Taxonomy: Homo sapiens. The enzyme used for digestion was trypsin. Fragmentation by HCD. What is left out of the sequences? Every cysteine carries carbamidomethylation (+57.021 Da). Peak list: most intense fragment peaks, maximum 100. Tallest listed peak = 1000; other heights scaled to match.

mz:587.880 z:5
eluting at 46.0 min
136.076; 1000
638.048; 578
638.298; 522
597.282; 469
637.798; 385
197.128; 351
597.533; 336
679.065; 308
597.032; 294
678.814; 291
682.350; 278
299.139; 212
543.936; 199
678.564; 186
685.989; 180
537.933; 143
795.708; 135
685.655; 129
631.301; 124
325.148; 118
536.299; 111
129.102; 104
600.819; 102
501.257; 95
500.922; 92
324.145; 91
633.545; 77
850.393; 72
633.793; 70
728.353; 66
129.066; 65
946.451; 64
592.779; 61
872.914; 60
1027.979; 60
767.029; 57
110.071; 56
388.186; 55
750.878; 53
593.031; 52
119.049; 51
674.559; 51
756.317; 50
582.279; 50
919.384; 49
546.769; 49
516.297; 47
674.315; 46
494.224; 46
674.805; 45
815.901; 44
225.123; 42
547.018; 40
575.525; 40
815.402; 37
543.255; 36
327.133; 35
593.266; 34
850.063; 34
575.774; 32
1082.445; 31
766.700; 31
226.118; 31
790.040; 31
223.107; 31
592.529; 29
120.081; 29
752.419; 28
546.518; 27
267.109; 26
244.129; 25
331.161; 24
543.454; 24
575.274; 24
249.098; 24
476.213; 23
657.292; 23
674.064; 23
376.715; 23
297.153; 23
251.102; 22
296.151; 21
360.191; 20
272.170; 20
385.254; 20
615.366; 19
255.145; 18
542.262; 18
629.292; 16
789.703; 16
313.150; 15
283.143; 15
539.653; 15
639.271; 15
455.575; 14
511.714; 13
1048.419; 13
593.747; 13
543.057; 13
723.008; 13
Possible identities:
- (-17.03)-QIYYSDKYFDEHYEYRHVMLPR (probable)
PTMs: cyclisation to pyroglutamate on the N-terminus; Molecular formula: C137H187N33O38S; Theoretical neutral mass: 2934.3435 Da; Neutral mass: 2934.364 Da
Explained peaks: 110.071 (Imm-H) | 120.081 (Imm-F) | 136.076 (Imm-Y) | 197.128 (a2) | 225.123 (b2) | 255.145 (y2-NH3) | 272.170 (y2) | 313.150 (SDK-H2O internal) | 331.161 (SDK internal) | 360.191 (a3) | 376.715 (y6++) | 385.254 (y3) | 388.186 (b3) | 494.224 (YSDK internal) | 500.922 (y11+++) | 501.257 (y11+++ M+1) | 516.297 (y4) | 536.299 (y8++) | 543.936 (y12+++) | 582.279 (y13+++) | 600.819 (y9++) | 615.366 (y5) | 631.301 (y14+++) | 682.350 (y10++) | 685.655 (y15+++) | 685.989 (y15+++ M+1) | 728.353 (y16+++) | 750.878 (y11++) | 752.419 (y6) | 766.700 (y17+++) | 767.029 (y17+++ M+1) | 795.708 (y18+++) | 815.402 (y12++) | 815.901 (y12++ M+1) | 850.063 (y19+++) | 850.393 (y19+++ M+1) | 872.914 (y13++) | 946.451 (y14++) | 1027.979 (y15++)